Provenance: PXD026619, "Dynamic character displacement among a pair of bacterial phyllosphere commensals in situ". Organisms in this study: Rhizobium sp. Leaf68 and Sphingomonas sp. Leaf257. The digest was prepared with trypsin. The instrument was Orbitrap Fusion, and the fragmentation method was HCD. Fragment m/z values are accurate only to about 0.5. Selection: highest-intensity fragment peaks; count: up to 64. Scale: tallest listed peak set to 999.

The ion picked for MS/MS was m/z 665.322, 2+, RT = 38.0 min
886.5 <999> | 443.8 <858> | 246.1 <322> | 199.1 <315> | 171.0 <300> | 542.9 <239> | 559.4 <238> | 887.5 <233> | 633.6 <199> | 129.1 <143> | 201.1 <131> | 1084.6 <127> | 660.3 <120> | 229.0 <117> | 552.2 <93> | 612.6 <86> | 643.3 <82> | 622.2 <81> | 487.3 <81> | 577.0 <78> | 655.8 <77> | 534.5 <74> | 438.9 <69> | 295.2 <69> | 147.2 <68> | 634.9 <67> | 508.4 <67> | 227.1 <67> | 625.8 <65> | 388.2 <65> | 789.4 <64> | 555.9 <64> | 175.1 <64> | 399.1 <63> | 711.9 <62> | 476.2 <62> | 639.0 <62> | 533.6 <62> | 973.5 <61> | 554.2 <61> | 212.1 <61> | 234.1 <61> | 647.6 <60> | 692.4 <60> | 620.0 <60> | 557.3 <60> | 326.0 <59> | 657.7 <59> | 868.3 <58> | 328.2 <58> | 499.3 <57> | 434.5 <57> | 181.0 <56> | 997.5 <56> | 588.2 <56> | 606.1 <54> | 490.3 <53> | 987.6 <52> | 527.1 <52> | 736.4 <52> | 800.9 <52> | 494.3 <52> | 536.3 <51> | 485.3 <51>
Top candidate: MNPTPETPDLSK
Certainty: very strong
Mods: none; Chemical formula: C56H92N14O21S; Monoisotopic mass: 1328.6282 Da; Backbone bonds with an ion: 9 of 11; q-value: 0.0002; Protein: histidine kinase (N4G62_18230, A0ABU5LVL5); Position in protein: 1-12; Residues whose order the peaks leave open: M1-N2, D9-L10
What each peak is:
m/z 129.1: y1-18
m/z 147.2: y1
m/z 229.0: b2-17
m/z 234.1: y2
m/z 246.1: b2
m/z 326.0: b3-17
m/z 443.8: y8^2
m/z 494.3: y9^2
m/z 542.9: y10^2
m/z 559.4: y5
m/z 643.3: y6-17
m/z 660.3: y6
m/z 789.4: y7
m/z 868.3: b8
m/z 886.5: y8
m/z 887.5: y8 13C
m/z 987.6: y9
m/z 1084.6: y10